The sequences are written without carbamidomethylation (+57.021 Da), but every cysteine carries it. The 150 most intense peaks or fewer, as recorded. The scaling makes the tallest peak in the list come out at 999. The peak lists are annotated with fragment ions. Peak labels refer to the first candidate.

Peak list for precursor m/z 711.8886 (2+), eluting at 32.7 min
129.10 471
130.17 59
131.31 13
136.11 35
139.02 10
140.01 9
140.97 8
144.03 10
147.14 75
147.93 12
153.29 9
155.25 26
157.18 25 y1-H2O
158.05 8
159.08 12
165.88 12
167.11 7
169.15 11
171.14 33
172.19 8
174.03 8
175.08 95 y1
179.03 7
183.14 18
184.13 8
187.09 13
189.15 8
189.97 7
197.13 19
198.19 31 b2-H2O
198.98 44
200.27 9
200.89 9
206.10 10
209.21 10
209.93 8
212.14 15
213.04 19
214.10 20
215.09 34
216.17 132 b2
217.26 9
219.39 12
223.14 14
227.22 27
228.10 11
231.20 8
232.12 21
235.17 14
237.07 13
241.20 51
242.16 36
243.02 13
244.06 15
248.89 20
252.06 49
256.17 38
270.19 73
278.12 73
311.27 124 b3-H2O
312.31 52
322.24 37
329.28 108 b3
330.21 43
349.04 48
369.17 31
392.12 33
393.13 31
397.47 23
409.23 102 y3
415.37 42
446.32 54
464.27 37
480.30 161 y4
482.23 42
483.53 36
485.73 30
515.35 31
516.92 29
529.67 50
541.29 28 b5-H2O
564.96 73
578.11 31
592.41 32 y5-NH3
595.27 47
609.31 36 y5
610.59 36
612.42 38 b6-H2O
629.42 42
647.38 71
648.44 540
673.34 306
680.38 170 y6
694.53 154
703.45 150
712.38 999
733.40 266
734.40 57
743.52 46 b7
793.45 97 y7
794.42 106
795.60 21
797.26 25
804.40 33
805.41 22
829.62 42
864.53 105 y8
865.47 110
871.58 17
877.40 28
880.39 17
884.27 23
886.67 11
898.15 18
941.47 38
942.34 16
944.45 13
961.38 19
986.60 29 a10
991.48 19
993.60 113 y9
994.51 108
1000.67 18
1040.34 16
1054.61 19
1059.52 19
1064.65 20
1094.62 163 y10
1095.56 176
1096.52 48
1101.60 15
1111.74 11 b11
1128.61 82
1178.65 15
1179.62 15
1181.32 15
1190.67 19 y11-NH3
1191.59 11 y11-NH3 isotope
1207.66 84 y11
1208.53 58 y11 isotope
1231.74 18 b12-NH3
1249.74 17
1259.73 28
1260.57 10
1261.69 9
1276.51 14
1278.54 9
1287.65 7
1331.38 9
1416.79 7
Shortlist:
* SKLTEALAEAPHR (prob. 99%)
Mods: none
Molecular formula: C61H103N19O20
Calculated monoisotopic mass: 1421.7627 Da
Precursor mass error: -0.0 ppm
Intensity explained: 23%
Cleavages seen: 11 of 12
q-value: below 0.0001
Protein: Propionyl-CoA carboxylase beta chain (MSMEG_4329, A0R0B6)
Position in protein: 453-465
Order taken from the database: S1-K2

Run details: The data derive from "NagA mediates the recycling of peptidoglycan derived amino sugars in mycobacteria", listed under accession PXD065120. This sample is of Mycolicibacterium smegmatis origin. Sample conditions: material: whole cells; medium: Middlebrook 7H9; time: mid-exponential phase (OD600 0.8); genotype: nagA deletion mutant. Protease used: trypsin. The mass spectrometer was Orbitrap Fusion. Expect fragment mass errors of up to 0.5 m/z.